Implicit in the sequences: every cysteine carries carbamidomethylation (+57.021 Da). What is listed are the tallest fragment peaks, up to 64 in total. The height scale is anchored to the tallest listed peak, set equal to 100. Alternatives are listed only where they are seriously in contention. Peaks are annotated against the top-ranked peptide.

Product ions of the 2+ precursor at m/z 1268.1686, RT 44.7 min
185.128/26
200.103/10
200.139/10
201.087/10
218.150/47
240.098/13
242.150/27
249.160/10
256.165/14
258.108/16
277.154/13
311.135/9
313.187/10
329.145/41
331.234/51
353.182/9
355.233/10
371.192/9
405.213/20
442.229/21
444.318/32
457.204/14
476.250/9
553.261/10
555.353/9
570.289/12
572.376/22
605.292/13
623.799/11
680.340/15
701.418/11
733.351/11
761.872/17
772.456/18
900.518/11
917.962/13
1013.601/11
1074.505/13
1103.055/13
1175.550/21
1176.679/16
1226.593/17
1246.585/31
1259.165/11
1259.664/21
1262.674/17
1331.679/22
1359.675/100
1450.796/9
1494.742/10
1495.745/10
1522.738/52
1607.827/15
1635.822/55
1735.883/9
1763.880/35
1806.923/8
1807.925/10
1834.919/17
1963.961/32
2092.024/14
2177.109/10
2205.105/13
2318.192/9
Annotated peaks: 218.150 is y2 +AK, 331.234 is y3 +L, 444.318 is y4 +L, 572.376 is y5 +Q, 701.418 is y6 +E, 772.456 is y7 +A, 900.518 is y8 +Q, 1013.601 is y9 +L, 185.128 is b2 +AL, 256.165 is b3 +A, 1074.505 is b10, 1175.550 is b11 +T, 1246.585 is b12 +A, 623.799 is b12(2+), 1359.675 is b13 +I, 680.340 is b13(2+), 1522.738 is b14 +Y, 761.872 is b14(2+), 1635.822 is b15 +L, 1763.880 is b16 +Q, 1834.919 is b17 +A, 917.962 is b17(2+), 1963.961 is b18 +E, 2092.024 is b19 +Q, 2205.105 is b20 +L, 1103.055 is b20(2+), 2318.192 is b21 +L, 200.139 is y2-H2O, 555.353 is y5-NH3, 1331.679 is a13, 1494.742 is a14, 1607.827 is a15, 1735.883 is a16, 1806.923 is a17, 2177.109 is a20, 1259.165 is parent-H2O(2+), 1259.664 is parent-NH3(2+), 200.103 is internal QA, 201.087 is internal AE, 240.098 is internal EQ-H2O, 242.150 is internal LQ, 249.160 is internal IY-CO, 258.108 is internal EQ, 277.154 is internal IY, 311.135 is internal QAE-H2O, 313.187 is internal LQA, 329.145 is internal QAE, 353.182 is internal EQL-H2O, 355.233 is internal QLL, 371.192 is internal EQL, 405.213 is internal YLQ, 442.229 is internal LQAE, 457.204 is internal QAEQ, 476.250 is internal YLQA, 1495.745 is a14 M+1, 1807.925 is a17 M+1
Best match: ALASTSEEERTAIYLQAEQLLAK (secure)
Matched intensity: 91%
Bond coverage: 14 of 22
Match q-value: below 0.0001
Protein: Oligopeptide transport system permease protein B (oppA, B6EH49)
Taxon: Aliivibrio salmonicida
Observed mass: 2534.323 Da
Residues the ladder does not order: A1-L2, S4-R10, A22-K23

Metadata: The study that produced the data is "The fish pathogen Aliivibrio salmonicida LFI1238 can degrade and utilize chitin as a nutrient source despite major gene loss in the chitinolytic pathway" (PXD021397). The sample was sourced from Aliivibrio salmonicida LFI1238. Recorded for this sample: strain: LFI1238; medium: minimal medium with 1% beta-chitin as sole carbon source; time: mid-exponential phase. Digestion: trypsin. Mass spectrometer Q Exactive, fragmentation HCD.